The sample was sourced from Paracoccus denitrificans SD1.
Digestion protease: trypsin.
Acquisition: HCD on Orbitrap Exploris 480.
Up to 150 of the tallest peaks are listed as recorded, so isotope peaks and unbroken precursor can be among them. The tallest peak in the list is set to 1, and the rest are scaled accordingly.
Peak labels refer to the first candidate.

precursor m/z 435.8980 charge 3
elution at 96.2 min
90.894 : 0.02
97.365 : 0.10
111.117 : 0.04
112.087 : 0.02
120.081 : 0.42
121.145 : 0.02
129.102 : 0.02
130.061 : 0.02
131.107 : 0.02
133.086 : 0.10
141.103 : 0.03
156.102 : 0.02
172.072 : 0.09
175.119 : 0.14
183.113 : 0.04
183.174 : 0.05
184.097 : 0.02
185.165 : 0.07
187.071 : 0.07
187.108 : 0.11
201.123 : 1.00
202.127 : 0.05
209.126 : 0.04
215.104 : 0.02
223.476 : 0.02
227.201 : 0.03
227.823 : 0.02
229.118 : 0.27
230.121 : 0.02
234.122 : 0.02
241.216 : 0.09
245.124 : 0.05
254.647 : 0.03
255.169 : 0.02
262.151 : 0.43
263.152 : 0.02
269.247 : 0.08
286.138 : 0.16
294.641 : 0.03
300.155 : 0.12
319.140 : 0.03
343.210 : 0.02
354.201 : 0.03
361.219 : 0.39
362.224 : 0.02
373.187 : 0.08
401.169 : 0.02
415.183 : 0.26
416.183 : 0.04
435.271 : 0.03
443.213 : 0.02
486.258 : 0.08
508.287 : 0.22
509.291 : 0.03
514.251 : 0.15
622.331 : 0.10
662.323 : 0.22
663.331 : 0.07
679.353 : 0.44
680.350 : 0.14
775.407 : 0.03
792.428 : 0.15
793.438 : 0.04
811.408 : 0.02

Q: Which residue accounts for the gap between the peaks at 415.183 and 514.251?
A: With a residue mass of 99.068, valine (V) matches the gap of 99.068.

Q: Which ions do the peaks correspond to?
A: y1 +R at 175.119 | y2 +S at 262.151 | y3 +V at 361.219 | y4 +F at 508.287 | y4^2 at 254.647 | y5 +N at 622.331 | y6 +G at 679.353 | b2 +DL at 229.118 | b3 +A at 300.155 | b4 +D at 415.183 | b5 +V at 514.251 | y2-17 at 245.124 | y3-18 at 343.210 | y6-17 at 662.323 | y7-17 at 775.407 | a2 at 201.123 | a5 at 486.258 | GN internal at 172.072 | AD internal at 187.071 | VS internal at 187.108 | DV internal at 215.104 | ADV internal at 286.138 | GNF internal at 319.140 | imm R-17 at 112.087 | imm F at 120.081 | a2 isotope at 202.127 | b2 isotope at 230.121 | y2 isotope at 263.152 | y3 isotope at 362.224 | b4 isotope at 416.183 | y4 isotope at 509.291 | y6-17 isotope at 663.331 | y6 isotope at 680.350

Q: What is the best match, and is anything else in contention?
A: DLADVLGNFVSR (very strong)

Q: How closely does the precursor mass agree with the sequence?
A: Computed m/z 435.8981, giving -0.2 ppm error.

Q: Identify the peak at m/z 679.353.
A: Ion y6 is the peak at m/z 679.353: the last 6 residues (GNFVSR), charge 1+.